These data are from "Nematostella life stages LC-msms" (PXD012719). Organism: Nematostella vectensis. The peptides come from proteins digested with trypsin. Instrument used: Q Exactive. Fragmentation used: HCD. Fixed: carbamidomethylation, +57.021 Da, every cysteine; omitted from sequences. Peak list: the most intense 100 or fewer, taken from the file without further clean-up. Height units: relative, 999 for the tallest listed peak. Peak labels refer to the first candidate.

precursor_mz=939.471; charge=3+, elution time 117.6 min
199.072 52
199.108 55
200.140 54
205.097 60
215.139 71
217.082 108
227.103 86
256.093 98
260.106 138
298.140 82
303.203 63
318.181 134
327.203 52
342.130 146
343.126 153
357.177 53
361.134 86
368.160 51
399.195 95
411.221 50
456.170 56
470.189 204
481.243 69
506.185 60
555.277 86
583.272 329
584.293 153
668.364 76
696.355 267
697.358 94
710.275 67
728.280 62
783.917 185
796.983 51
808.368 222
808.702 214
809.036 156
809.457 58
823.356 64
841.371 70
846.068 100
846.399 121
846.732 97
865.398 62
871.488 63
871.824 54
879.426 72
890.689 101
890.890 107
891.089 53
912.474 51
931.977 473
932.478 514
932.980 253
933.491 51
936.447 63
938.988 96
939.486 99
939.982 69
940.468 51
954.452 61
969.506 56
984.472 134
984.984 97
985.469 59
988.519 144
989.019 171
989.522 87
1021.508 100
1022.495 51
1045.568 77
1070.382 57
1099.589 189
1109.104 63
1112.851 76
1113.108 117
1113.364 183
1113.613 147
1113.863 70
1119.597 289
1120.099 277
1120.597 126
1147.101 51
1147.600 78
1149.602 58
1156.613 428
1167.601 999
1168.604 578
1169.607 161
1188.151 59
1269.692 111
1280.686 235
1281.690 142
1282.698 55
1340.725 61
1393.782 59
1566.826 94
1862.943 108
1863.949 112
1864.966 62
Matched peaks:
y11: 1167.60
y11+i: 1168.60
y17^2+i: 932.48
y17^2: 931.98
internal PEDQI: 583.27
internal PEDQII: 696.36
y17^2+2i: 932.98
y12: 1280.69
internal PEDQ: 470.19
y18^2+i: 989.02
y11+2i: 1169.61
y11^2: 584.29
b4-H2O: 343.13
internal PED: 342.13
y18^2: 988.52
y12+i: 1281.69
internal GFL: 318.18
y17+i: 1863.95
y17: 1862.94
b2: 217.08
b19^2: 1021.51
b3-H2O: 256.09
internal PEDQII+i: 697.36
y18^2+2i: 989.52
b4: 361.13
y21^2+i: 1147.60
b8: 841.37
internal YGFL: 481.24
b7-H2O: 710.28
b8-H2O: 823.36
y3: 303.20
b9-H2O: 936.45
b7: 728.28
y17+2i: 1864.97
b9: 954.45
b5-H2O: 506.19
y13: 1393.78
y11-H2O: 1149.60
y9: 969.51
y12+2i: 1282.70
internal DQI: 357.18
b2-H2O: 199.07
y21^2: 1147.10
internal YGF: 368.16
y8: 912.47
Leading candidate: DTGSYGFLLPEDQIIPTGHETLEGVK
Match confidence: almost certain, 99%
PTMs: none | Elemental formula: C126H194N30O43 | Monoisotopic mass: 2815.3916 Da | Matched intensity: 55% | Cleavages seen: 13 of 25 | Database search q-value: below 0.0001 | Organism: Nematostella vectensis | Neutral mass: 2815.391 Da | Residues the ladder does not order: D1-T2, G3-S4, G6-F7, P10-Q13, P16-T17, E20-E23, G24-K26